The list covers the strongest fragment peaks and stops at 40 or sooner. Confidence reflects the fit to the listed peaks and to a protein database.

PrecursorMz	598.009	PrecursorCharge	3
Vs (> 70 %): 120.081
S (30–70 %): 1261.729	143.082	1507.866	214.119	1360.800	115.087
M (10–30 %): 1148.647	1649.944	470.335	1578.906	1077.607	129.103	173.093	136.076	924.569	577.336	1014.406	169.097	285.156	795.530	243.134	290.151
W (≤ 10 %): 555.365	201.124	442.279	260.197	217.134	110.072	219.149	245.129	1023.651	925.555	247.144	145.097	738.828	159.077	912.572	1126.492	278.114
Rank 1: AAAAFVLANEHNIPLLK, secure, 99%
Modifications: none | Monoisotopic mass: 1791.0043 Da | Matched intensity: 72% | Cleavages seen: 9 of 16 | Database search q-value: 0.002 | Organism: Gallus gallus | Precursor neutral mass: 1791.005 Da | Stretches of unproven order: N9-I13, P14-L15, L16-K17
Fragment matches: 260.197 (y(2)), 470.335 (y(4)), 1077.607 (y(9)), 1148.647 (y(10)), 1261.729 (y(11)), 1360.800 (y(12)), 1507.866 (y(13)), 1578.906 (y(14)), 1649.944 (y(15)), 143.082 (b(2)), 214.119 (b(3)), 285.156 (b(4)), 129.103 (y(1)-H2O), 115.087 (a(2)), 219.149 (FV-CO internal), 247.144 (FV internal), 290.151 (AAF internal), 110.072 (Imm-H), 120.081 (Imm-F)

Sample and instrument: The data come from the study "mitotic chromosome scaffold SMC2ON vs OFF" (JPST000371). Sample: Gallus gallus. Protein cleavage by trypsin. Recorded on LTQ Orbitrap Velos.